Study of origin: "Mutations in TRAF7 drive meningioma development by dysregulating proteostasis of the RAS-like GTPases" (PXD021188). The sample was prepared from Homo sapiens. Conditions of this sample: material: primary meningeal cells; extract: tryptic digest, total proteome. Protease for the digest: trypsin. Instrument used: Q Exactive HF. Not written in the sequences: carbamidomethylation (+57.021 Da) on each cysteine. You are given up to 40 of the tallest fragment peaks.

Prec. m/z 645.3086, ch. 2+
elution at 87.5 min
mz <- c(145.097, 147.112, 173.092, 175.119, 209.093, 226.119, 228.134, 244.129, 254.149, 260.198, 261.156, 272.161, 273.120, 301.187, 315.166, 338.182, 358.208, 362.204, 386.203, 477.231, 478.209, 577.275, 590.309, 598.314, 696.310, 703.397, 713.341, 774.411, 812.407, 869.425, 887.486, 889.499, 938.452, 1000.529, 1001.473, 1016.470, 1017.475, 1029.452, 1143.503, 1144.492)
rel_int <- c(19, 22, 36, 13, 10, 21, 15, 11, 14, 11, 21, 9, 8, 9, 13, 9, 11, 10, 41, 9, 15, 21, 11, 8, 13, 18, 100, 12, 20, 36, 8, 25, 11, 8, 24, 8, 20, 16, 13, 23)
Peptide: RFFFDVGCNK (99%)
Mods: only the fixed ones
Chemical formula: C59H84N16O15S
Monoisotopic mass: 1288.6023 Da
Error: +0.3 ppm
Intensity explained: 41%
Backbone bonds with an ion: 6 of 9
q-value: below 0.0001
Protein: Transcriptional regulator protein Pur-beta (PURB, Q96QR8)
Location: 231-240
Species: Homo sapiens
Measured neutral mass: 1288.603 Da
Stretches of unproven order: R1-F4
Ion assignments:
- y1+, 147.112
- y2-NH3+, 244.129
- y2+, 261.156
- y4+, 478.209
- y5+, 577.275
- b4+, 598.314
- b5-NH3+, 696.310
- b5+, 713.341
- b6+, 812.407
- b7+, 869.425
- b8+, 1029.452
- b9+, 1143.503